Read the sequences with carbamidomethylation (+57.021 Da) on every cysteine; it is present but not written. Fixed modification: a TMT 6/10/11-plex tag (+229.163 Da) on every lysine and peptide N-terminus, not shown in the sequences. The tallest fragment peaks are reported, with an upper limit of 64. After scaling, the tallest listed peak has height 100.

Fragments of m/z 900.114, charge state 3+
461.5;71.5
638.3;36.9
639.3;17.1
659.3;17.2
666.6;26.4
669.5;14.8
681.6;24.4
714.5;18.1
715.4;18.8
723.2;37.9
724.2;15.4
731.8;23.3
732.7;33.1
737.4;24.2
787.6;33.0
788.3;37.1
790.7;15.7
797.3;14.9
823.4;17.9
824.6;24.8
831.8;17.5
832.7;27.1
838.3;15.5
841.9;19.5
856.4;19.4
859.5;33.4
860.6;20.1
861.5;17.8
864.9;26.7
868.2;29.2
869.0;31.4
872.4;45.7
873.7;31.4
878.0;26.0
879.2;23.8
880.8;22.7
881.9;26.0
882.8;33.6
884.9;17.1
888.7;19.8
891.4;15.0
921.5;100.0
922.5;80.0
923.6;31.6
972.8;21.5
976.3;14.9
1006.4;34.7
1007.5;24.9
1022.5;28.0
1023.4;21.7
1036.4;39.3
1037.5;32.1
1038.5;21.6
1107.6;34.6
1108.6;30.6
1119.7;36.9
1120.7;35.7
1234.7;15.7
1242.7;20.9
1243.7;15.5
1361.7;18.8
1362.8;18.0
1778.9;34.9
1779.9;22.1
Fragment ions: 638.3 (y3), 737.4 (y4), 824.6 (y5), 921.5 (y6), 461.5 (y6^2+), 1036.4 (y7), 1107.6 (y8), 669.5 (y10^2+), 790.7 (y12^2+), 715.4 (b4), 859.5 (b6), 1006.4 (b7), 1119.7 (b8), 1361.7 (b10), 681.6 (b10^2+), 731.8 (b11^2+), 831.8 (b13^2+), 723.2 (b11-H2O^2+), 787.6 (b12-H2O^2+), 639.3 (y3 isotope), 860.6 (b6 isotope), 1007.5 (b7 isotope), 1037.5 (y7 isotope), 1108.6 (y8 isotope), 1362.8 (b10 isotope)
Possible sequences:
* EELNGSFLNQTEADPSVDM[Oxidation]K, 99%
PTMs: oxidation on M19; Explained intensity: 44%; Bonds covered: 12 of 19; Source protein: Serine/arginine repetitive matrix protein 2 (Srrm2, Q8BTI8); Stretches of unproven order: E1-N4, G5-S6, N9-Q10, D18-K20

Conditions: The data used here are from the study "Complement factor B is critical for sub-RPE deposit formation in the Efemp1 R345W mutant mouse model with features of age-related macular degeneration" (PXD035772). The sample material stems from Mus musculus. The enzyme used for digestion was trypsin. Which instrument and fragmentation? Orbitrap Fusion Lumos and CID. Low-resolution MS/MS; allow 0.5 m/z on fragment masses.